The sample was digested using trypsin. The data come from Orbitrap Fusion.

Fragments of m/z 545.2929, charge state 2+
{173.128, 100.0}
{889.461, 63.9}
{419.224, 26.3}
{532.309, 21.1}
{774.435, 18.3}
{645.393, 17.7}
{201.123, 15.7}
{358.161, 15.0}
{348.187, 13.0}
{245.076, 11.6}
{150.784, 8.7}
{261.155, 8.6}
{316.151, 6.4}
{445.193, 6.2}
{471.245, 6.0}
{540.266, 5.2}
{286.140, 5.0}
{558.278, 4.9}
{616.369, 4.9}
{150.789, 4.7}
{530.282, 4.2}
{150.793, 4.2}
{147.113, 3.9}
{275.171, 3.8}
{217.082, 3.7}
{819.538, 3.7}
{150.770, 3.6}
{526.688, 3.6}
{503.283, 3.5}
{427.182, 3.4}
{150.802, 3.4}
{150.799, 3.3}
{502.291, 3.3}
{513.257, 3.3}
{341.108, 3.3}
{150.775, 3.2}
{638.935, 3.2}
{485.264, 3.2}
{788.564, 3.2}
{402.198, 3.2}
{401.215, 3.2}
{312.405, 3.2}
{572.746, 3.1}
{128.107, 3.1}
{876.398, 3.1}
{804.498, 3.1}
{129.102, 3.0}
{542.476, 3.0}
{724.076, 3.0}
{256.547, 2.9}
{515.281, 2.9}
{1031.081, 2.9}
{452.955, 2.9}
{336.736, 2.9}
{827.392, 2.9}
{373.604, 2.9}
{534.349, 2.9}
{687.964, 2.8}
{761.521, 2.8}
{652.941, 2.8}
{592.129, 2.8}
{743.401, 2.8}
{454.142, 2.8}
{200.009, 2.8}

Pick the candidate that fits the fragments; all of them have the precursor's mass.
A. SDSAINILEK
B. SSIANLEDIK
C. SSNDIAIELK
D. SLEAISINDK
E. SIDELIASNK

Answer E: SIDELIASNK.

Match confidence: very strong
Identified fragments: 129.10 y1-18, 147.11 y1, 173.13 a2, 201.12 b2, 217.08 int. DE-28, 245.08 int. DE, 261.16 y2, 316.15 b3, 348.19 y3, 358.16 int. IDE, 401.22 y4-18, 402.20 y4-17, 419.22 y4, 427.18 b4-18, 445.19 b4, 471.25 int. IDEL, 515.28 y5-17, 530.28 a5, 532.31 y5, 540.27 b5-18, 558.28 b5, 645.39 y6, 774.44 y7, 889.46 y8